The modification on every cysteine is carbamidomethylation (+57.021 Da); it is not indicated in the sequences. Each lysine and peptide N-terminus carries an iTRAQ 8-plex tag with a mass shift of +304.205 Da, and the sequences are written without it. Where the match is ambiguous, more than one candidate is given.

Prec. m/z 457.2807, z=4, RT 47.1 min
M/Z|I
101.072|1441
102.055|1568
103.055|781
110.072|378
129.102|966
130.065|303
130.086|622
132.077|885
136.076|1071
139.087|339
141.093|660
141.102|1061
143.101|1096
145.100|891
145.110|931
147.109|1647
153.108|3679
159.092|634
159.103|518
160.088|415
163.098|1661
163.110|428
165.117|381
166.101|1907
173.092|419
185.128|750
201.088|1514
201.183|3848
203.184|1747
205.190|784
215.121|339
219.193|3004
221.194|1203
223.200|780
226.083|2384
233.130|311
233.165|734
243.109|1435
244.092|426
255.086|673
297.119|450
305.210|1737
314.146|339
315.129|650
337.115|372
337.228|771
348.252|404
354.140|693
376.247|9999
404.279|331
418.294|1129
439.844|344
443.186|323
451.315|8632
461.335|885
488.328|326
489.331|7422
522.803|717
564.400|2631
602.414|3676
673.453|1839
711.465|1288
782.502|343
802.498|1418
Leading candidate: ALLAENQAFLK [0.99]
Elemental formula: C70[13C]14H140N20[15N]2O22 | Calculated monoisotopic mass: 1825.0923 Da | Mass error: +0.8 ppm | Matched intensity: 57% | Bonds covered: 9 of 10 | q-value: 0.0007 | Source protein: Uncharacterized protein (PCOR1329_LOCUS60932, A0ABN9VT98) | Protein positions: 370-380
Fragment assignments:
376.247	b1
451.315	y1
489.331	b2
602.414	b3
564.400	y2
226.083	internal-EN-H2O
673.453	b4
305.210	intact tag
102.055	Imm-E
201.088	internal-AE
101.072	Imm-Q
243.109	internal-NQ
802.498	b5
711.465	y3
461.335	a2
185.128	internal-LA
315.129	internal-AEN
297.119	internal-AEN-H2O
244.092	internal-EN
173.092	internal-AE-CO
348.252	a1
782.502	y4
314.146	internal-NQA
443.186	internal-AENQ

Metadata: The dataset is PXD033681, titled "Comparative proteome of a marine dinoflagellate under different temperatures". Organism(s): Prorocentrum donghaiense. Recorded for this sample: material: cells; medium: K medium in filtered seawater (30 psu); itraq mix: 19, 22, 25 and 28 °C, two biological replicates each. Digest: trypsin. The peptide ions were fragmented by HCD; the mass spectrometer was Q Exactive.